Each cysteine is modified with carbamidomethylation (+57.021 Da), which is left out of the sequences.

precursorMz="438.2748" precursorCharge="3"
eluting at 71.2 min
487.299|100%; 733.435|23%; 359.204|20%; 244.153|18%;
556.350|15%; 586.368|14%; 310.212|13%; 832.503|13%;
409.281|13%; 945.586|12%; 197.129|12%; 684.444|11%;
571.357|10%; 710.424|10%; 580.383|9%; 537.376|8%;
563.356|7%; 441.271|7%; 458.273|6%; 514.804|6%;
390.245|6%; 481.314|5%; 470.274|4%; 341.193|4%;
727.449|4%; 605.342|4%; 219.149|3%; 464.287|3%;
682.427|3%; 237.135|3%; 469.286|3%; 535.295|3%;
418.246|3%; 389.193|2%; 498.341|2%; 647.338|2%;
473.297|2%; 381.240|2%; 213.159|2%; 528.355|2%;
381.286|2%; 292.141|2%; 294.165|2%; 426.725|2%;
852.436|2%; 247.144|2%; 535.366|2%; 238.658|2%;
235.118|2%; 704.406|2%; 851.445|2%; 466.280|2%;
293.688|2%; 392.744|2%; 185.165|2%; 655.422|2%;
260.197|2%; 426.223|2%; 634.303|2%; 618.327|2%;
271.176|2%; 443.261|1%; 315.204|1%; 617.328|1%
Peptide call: [Carbamyl]-KPVIVFVPSRK
Estimated probability: 99%
Lower-ranked matches: none in contention
Error: -0.1 ppm; Cleavages seen: 7 of 10; Protein match: U5 small nuclear ribonucleoprotein 200 kDa helicase (SNRNP200, O75643); Residues the ladder does not order: P2-V3, S9-K11
Assigned peaks: 185.17 = internal-VI-CO | 197.13 = internal-PV | 213.16 = internal-VI | 219.15 = internal-VF-CO | 244.15 = y4 2+ | 247.14 = internal-VF | 293.69 = y5 2+ | 310.21 = internal-PVI | 341.19 = internal-PSR | 381.24 = y10 3+ | 390.25 = y3 | 409.28 = internal-PVIV | 443.26 = internal-VFVP | 464.29 = b4-NH3 | 469.29 = y4-H2O | 470.27 = y4-NH3 | 473.30 = y8 2+ | 481.31 = b4 | 487.30 = y4 | 556.35 = internal-PVIVF | 563.36 = b5-NH3 | 571.36 = y10 2+ | 580.38 = b5 | 586.37 = y5 | 710.42 = b6-NH3 | 727.45 = b6 | 733.44 = y6 | 832.50 = y7 | 945.59 = y8

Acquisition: The sample derives from Homo sapiens. The sample: run type: fraction series; material: cell lysate tryptic digest; method: 2D SCX-RP UHPLC-MS/MS, long gradients; fraction: SCX 500 mM salt step. Protease used: trypsin. Dissociation method: HCD.